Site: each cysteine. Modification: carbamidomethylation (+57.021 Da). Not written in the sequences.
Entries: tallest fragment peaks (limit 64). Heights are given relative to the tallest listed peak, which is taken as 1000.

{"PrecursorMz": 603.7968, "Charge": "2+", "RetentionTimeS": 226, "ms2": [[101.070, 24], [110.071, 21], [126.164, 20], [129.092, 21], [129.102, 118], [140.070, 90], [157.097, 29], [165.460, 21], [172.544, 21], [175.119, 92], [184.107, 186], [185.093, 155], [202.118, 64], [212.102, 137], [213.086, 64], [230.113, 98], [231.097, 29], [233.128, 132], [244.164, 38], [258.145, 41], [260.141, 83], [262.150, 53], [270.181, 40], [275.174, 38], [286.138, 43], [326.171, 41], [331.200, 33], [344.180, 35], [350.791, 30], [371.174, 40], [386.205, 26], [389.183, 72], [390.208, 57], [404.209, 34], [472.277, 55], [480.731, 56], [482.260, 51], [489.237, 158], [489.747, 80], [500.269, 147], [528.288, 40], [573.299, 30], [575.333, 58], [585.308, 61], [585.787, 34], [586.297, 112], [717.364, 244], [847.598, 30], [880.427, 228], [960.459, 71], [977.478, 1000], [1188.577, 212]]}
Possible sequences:
* QTPYNNVQSR - 0.99
Modified residues: none | Elemental formula: C50H79N17O18 | Monoisotopic mass: 1205.5789 Da | Precursor error: +0.1 ppm | Explained intensity: 54% | Bonds covered: 6 of 9
What each peak is:
mz,ion
101.07,a1
175.12,y1
202.12,a2
212.10,b2-18
213.09,b2-17
230.11,b2
262.15,y2
390.21,y3
480.73,y8-17^2+
489.24,y8^2+
585.31,y5-18
586.30,y5-17
717.36,y6
880.43,y7
960.46,y8-17
977.48,y8

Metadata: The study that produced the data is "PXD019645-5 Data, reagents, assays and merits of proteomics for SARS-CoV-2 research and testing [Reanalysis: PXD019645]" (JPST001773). enzyme=trypsin. Measurements were performed with Orbitrap Fusion Lumos as the instrument.